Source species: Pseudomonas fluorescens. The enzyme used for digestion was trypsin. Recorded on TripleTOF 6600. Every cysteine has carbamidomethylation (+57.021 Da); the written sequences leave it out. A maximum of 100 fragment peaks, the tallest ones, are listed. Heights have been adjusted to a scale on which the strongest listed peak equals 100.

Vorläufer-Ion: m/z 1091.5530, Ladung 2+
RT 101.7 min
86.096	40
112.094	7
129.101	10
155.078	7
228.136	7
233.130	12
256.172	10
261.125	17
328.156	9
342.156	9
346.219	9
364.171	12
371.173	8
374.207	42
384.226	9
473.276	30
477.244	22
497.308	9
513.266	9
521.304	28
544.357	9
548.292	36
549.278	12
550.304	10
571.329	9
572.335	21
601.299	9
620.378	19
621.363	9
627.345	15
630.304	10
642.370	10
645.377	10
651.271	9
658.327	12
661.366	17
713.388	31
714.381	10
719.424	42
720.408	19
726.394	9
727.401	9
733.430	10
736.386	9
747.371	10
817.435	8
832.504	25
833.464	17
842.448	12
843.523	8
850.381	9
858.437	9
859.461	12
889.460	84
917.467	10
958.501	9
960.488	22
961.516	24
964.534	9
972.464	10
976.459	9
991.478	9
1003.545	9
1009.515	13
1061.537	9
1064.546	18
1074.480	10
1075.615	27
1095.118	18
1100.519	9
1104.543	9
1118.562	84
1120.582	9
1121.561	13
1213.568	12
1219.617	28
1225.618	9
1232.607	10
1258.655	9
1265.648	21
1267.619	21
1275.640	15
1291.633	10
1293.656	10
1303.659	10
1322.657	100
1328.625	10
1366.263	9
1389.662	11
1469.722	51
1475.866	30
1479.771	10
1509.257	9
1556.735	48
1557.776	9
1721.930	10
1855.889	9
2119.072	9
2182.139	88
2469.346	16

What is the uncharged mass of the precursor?
Neutral mass: 2181.091 Da; formula: (m/z − 1.00728) × 2.

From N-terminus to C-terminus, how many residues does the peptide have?
A total of 22 residues.

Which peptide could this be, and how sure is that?
AAILGAESFGFGTAPMIALGCK
Match confidence: confident, 99%

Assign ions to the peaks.
- 364.171: y3
- 477.244: y4
- 548.292: y5
- 661.366: y6
- 889.460: y8
- 960.488: y9
- 1061.537: y10
- 1118.562: y11
- 1265.648: y12
- 1322.657: y13
- 1469.722: y14
- 1556.735: y15
- 497.308: b6
- 713.388: b8
- 917.467: b10
- 1064.546: b11
- 1121.561: b12
- 1293.656: b14
- 129.101: y1-H2O
- 842.448: b9-H2O
- 1275.640: b14-H2O
- 86.096: immonium L/I

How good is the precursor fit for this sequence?
Expected m/z 1091.5554; deviation -2.2 ppm.

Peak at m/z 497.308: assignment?
The peak at m/z 497.308 is the ion b6, which here means the first 6 residues (AAILGA), charge 1+.

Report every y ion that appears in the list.
y3, y4, y5, y6, y8, y9, y10, y11, y12, y13, y14 and y15.

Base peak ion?
The m/z 1322.657 peak is y13, meaning the last 13 residues (GFGTAPMIALGCK), charge 1+.